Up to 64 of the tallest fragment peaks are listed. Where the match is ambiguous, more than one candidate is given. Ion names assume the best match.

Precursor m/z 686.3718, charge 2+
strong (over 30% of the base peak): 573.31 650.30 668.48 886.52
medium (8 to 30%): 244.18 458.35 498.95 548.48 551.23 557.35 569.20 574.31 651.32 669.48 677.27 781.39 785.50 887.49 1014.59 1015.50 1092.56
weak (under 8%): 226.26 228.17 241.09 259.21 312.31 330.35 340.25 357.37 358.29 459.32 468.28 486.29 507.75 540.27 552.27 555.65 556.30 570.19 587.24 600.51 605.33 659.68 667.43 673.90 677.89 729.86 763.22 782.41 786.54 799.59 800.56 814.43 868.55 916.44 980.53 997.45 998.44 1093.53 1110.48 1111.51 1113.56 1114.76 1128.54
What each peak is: 244.18 y2, 357.37 y3, 458.35 y4, 573.31 y5, 785.50 y7, 886.52 y8, 1014.59 y9, 507.75 y9^2, 1113.56 y10, 557.35 y10^2, 259.21 b2, 486.29 b4, 587.24 b5, 1015.50 b9, 1128.54 b10, 556.30 y5-NH3, 868.55 y8-H2O, 498.95 y9-H2O^2, 548.48 y10-H2O^2, 241.09 b2-H2O, 468.28 b4-H2O, 569.20 b5-H2O, 781.39 b7-H2O, 997.45 b9-H2O, 1110.48 b10-H2O, 668.48 b6-H2O or y6-H2O, 677.27 precursor-H2O^2, 459.32 y4+i, 574.31 y5+i, 786.54 y7+i, 887.49 y8+i, 1114.76 y10+i
Hits:
* EEVQTVIDTLPK, probability 99%
Mods: none
Molecular formula: C60H102N14O22
Monoisotopic mass: 1370.7293 Da
Backbone bonds with an ion: 8 of 11
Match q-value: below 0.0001
Measured neutral mass: 1370.729 Da
Order taken from the database: V6-I7, P11-K12

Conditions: The study's record names Bathymodiolus thermophilus and Bathymodiolus azoricus. Conditions of this sample: material: gill tissue. The protease here was trypsin. Low-resolution MS/MS; allow 0.5 m/z on fragment masses.